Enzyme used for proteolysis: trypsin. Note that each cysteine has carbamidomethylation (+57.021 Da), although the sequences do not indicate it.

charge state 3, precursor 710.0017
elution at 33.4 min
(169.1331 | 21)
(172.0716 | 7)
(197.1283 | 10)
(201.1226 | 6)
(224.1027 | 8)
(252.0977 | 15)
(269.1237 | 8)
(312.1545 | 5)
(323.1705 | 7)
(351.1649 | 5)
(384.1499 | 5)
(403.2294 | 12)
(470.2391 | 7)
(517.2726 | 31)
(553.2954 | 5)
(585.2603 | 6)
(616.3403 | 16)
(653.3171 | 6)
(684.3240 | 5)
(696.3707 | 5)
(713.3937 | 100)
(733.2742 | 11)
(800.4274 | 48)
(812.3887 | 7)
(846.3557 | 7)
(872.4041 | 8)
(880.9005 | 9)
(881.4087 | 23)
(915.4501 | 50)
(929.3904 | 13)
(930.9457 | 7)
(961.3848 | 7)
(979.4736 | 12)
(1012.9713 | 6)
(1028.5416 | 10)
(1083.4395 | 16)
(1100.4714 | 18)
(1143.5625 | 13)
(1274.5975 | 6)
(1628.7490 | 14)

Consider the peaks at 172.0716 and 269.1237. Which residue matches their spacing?
Peak-to-peak difference 97.0521; matches proline (P), residue mass 97.0528.

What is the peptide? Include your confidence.
NGPVDQDKMDIDSPVNGQAK [very strong]

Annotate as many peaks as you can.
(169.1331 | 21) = internal PV-CO
(172.0716 | 7) = b2
(197.1283 | 10) = internal PV
(201.1226 | 6) = y2-NH3
(224.1027 | 8) = unassigned
(252.0977 | 15) = b3-NH3
(269.1237 | 8) = b3
(312.1545 | 5) = internal PVD
(323.1705 | 7) = unassigned
(351.1649 | 5) = b4-NH3
(384.1499 | 5) = unassigned
(403.2294 | 12) = y4
(470.2391 | 7) = unassigned
(517.2726 | 31) = y5
(553.2954 | 5) = unassigned
(585.2603 | 6) = unassigned
(616.3403 | 16) = y6
(653.3171 | 6) = unassigned
(684.3240 | 5) = unassigned
(696.3707 | 5) = y7-NH3
(713.3937 | 100) = y7
(733.2742 | 11) = unassigned
(800.4274 | 48) = y8
(812.3887 | 7) = unassigned
(846.3557 | 7) = unassigned
(872.4041 | 8) = unassigned
(880.9005 | 9) = y16^2
(881.4087 | 23) = unassigned
(915.4501 | 50) = y9
(929.3904 | 13) = unassigned
(930.9457 | 7) = unassigned
(961.3848 | 7) = unassigned
(979.4736 | 12) = unassigned
(1012.9713 | 6) = unassigned
(1028.5416 | 10) = y10
(1083.4395 | 16) = b10-NH3
(1100.4714 | 18) = b10
(1143.5625 | 13) = y11
(1274.5975 | 6) = y12
(1628.7490 | 14) = y15-NH3

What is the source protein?
DNA topoisomerase I (SMACR_04614, A0A8S8ZYZ8), residues 51 to 70.

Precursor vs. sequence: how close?
m/z calculated: 710.0040. Resulting error: -3.3 ppm.